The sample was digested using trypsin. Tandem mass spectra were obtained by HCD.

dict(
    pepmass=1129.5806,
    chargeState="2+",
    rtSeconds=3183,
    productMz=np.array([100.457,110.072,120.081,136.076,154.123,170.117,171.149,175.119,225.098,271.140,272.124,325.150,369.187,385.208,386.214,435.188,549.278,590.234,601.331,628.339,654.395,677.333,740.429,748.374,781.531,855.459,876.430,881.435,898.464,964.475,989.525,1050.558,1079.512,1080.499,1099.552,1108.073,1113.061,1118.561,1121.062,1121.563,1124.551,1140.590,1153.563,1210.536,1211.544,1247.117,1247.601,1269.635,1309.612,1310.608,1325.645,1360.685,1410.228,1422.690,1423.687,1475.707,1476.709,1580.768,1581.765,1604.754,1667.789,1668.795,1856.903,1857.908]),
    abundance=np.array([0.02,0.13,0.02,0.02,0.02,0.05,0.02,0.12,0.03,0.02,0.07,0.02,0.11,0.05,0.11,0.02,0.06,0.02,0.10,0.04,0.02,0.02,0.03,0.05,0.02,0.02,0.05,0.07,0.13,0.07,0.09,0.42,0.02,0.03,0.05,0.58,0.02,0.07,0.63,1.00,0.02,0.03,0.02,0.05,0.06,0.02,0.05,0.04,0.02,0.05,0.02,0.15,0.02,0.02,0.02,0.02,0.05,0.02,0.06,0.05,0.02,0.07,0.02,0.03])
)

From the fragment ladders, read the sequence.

Precursor at m/z 1129.5806 and 2+, hence neutral mass 2257.147 Da.

y series read C-terminus first; origin at water plus a proton (19.018):
y1 175.119: +156.101 = R
y3 386.214: +211.095 = a gap (could be N + P, in either order)
y4 549.278: +163.064 = Y
y5 677.333: +128.055 = Q
y6 748.374: +71.041 = A
y7 876.430: +128.056 = Q
y8 989.525: +113.095 = L/I
y9 1118.561: +129.036 = E
y10 1247.601: +129.040 = E
y11 1360.685: +113.084 = L/I
y12 1475.707: +115.022 = D
y13 1604.754: +129.047 = E
The gap from the last y ion to the whole peptide (MH+) is 653.40, which corresponds to a stretch of undetermined residues

Reading from the N-terminal end, the b series starts at a proton (1.007):
b2 272.124: +271.117 = a gap (could be D + R, in either order)
b3 385.208: +113.084 = L/I
b5 654.395: +269.187 = a gap (could be L/I + R, in either order)
b7 898.464: +244.069 = a gap (could be D + E, or M(+15.99) + P, in either order)
b9 1140.590: +242.126 = a gap (could be E + L/I, or K + N, in either order)
b10 1269.635: +129.045 = E

So far the sequence reads [271.117 Da]L[269.187 Da]EDLEELQAQY[211.095 Da]R, with masses in place of the unread parts. Leu and Ile weigh the same, so both are written L.

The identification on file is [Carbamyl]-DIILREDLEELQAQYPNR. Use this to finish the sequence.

271.117 Da is [Carbamyl]-DI, whose residues add up to 271.117.
269.187 Da is LR, whose residues add up to 269.185.
211.095 Da is PN, whose residues add up to 211.096.
Whole peptide: calculated 2257.134 Da, measured 2257.147.

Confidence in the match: good
Peak labels: immonium Y at 136.076, y1 at 175.119, b2 at 272.124, y3-NH3 at 369.187, b3 at 385.208, y3 at 386.214, y4 at 549.278, b5 at 654.395, y5 at 677.333, y6 at 748.374, y7 at 876.430, b7-NH3 at 881.435, b7 at 898.464, y8 at 989.525, y17++ at 1050.558, y9 at 1118.561, p-NH3++ at 1121.062, p-NH3++ isotope at 1121.563, b9 at 1140.590, y10 at 1247.601, b10 at 1269.635, y11 at 1360.685, y12 at 1475.707, y13 at 1604.754, y15-NH3 at 1856.903, y15-NH3 isotope at 1857.908